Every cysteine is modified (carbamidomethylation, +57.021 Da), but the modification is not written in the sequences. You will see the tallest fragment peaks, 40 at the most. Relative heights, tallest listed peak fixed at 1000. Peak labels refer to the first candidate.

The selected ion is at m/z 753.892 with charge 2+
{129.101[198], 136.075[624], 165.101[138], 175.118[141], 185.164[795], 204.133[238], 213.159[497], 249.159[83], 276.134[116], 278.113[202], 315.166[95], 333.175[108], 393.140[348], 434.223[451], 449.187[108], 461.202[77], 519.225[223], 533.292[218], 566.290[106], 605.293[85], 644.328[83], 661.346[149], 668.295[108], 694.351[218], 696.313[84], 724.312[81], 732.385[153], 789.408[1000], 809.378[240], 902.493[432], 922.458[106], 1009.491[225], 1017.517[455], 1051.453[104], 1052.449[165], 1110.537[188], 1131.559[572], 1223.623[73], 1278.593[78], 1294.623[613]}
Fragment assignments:
* 129.10 = y1-18
* 136.08 = immonium Y
* 185.16 = a2
* 204.13 = y2
* 213.16 = b2
* 278.11 = internal YN
* 315.17 = y3-18
* 333.18 = y3
* 393.14 = internal YND
* 434.22 = y4
* 533.29 = y5
* 605.29 = b5
* 644.33 = y6-17
* 661.35 = y6
* 732.39 = y7
* 789.41 = y8
* 902.49 = y9
* 1017.52 = y10
* 1131.56 = y11
* 1294.62 = y12
Top hit: VLYNDLGAQVTEGK [0.99]
Mods: none
Theoretical neutral mass: 1505.7726 Da
Share of listed intensity explained: 73%
Cleavages seen: 11 of 13
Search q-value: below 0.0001
Source protein: Utrophin (UTRN, P46939)
Residues: 1523-1536
Organism: Homo sapiens
Precursor neutral mass: 1505.769 Da

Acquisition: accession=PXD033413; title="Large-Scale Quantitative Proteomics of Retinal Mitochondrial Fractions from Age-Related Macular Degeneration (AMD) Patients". Material from Homo sapiens was analysed. The sample: material: retinal pigment epithelium, organelle-enriched fraction; clinical group: early AMD (Minnesota Grading System stage 2). Peptides were generated by digestion with trypsin. Instrument of acquisition: Orbitrap Fusion Lumos.